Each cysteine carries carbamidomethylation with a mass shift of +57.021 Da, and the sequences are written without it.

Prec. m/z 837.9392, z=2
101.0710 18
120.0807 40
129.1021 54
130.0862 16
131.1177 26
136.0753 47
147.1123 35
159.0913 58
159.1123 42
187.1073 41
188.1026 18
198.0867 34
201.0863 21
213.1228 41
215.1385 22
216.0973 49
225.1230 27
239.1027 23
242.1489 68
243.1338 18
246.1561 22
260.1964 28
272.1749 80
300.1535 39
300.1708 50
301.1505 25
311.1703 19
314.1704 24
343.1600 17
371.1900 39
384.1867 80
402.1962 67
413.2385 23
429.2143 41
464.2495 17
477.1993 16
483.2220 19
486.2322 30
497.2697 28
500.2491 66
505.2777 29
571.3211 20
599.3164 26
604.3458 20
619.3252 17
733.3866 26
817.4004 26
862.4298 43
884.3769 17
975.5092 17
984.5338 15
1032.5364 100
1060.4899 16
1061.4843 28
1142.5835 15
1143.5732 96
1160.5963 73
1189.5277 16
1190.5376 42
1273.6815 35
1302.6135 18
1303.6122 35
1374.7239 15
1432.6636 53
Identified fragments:
* 101.0710 = immonium Q
* 129.1021 = y1-H2O
* 130.0862 = y1-NH3
* 147.1123 = y1
* 159.1123 = a2
* 187.1073 = b2
* 260.1964 = y2
* 300.1535 = internal GIE
* 301.1505 = b3
* 343.1600 = internal EVN
* 384.1867 = b4-H2O
* 402.1962 = b4
* 497.2697 = b5-H2O
* 505.2777 = y4
* 604.3458 = y5
* 733.3866 = y6
* 862.4298 = y7
* 975.5092 = y8
* 1032.5364 = y9
* 1142.5835 = y10-H2O
* 1143.5732 = y10-NH3
* 1160.5963 = y10
* 1273.6815 = y11
* 1374.7239 = y12
Suggested sequence: SVNTIQGIEEVNMIK
Assignment confidence: very high, 99%
Competing matches: nothing close
Modified residues: none | Cleavages seen: 12 of 14 | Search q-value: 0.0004 | Protein: Transcription factor BTF3 (LOC116303855, A0A6P8ISQ4) | Position in protein: 47-61 | Measured neutral mass: 1673.864 Da | Cleavage: one end was not made by the enzyme

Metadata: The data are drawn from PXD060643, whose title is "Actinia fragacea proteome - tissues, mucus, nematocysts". This sample is of Actinia fragacea origin. Recorded for this sample: extract: SDT buffer protein extract, trypsin digest. Digestion of the proteins employed trypsin. The data come from Q Exactive HF.